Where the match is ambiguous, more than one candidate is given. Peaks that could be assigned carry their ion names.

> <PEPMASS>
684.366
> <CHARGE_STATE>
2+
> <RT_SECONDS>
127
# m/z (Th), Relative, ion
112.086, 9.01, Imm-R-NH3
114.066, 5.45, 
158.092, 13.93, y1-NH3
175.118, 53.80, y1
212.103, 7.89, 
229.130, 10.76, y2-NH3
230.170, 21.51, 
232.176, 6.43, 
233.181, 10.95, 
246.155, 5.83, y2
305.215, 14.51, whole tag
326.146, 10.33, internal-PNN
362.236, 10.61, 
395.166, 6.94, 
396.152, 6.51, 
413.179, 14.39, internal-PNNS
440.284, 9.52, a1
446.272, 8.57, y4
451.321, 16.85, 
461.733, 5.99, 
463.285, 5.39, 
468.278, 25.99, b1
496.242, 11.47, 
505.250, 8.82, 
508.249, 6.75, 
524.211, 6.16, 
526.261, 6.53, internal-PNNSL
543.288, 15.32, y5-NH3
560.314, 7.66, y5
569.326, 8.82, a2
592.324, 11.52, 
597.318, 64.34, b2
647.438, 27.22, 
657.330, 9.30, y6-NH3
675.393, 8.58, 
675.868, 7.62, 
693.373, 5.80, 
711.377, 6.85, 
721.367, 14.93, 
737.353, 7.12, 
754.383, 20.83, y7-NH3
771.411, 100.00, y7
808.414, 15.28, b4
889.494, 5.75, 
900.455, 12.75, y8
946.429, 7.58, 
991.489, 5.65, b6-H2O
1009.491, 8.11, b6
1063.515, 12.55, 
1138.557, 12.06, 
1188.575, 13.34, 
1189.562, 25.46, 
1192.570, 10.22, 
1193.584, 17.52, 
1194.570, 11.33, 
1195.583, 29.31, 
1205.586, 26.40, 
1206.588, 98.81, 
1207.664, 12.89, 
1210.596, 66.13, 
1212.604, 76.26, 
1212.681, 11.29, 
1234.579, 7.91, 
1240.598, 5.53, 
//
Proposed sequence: (+304.21)-YEPNNSLAR
Probability correct: 99%
Calculated mass: 1366.7166 Da
Share of listed intensity explained: 40%
Backbone bonds with an ion: 7 of 8
Source protein: 1-phosphatidylinositol 4,5-bisphosphate phosphodiesterase beta-1 (PLCB1, Q9NQ66)
Residues: 278-286
Order not fixed by the main ion series: P3-N4

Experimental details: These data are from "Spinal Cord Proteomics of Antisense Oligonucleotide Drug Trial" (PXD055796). Organism of origin: Homo sapiens. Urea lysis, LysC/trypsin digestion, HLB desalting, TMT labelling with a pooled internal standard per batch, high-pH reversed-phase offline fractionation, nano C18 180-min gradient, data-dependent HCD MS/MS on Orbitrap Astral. Recorded for this sample: run type: fraction series; material: spinal cord tissue; extract: high-pH reversed-phase peptide fraction; fraction: 57. Protease used: trypsin. Mass spectrometer: Orbitrap Astral. Fragmentation method: HCD.